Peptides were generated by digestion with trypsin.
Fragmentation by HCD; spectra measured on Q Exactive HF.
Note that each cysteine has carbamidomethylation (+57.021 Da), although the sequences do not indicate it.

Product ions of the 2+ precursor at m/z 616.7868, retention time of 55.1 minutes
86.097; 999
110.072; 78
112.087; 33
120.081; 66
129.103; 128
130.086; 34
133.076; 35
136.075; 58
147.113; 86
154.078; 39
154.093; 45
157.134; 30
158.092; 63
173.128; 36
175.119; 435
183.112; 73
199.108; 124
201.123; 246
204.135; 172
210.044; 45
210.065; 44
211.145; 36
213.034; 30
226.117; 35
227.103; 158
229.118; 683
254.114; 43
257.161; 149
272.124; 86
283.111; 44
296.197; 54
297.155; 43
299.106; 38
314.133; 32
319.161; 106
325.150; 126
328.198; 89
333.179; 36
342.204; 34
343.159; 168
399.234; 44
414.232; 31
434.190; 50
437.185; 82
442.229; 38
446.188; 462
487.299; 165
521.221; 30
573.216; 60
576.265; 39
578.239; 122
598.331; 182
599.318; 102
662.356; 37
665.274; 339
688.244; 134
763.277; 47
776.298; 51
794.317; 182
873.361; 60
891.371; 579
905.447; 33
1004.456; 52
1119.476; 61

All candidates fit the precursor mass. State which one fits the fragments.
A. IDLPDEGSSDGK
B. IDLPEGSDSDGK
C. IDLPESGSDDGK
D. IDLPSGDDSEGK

It's C: IDLPESGSDDGK.

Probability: 0.99
Marked peaks:
86.10 immonium L/I
129.10 y1-H2O
130.09 y1-NH3
147.11 y1
199.11 int. PE-CO
201.12 a2
204.14 y2
211.15 int. LP
227.10 int. PE
229.12 b2
314.13 int. PES
319.16 y3
342.20 b3
434.19 y4
437.19 y9-H2O++
446.19 y9++
521.22 y5
573.22 int. PESGSD
578.24 y6
665.27 y7
794.32 y8
873.36 y9-H2O
891.37 y9
1004.46 y10
1119.48 y11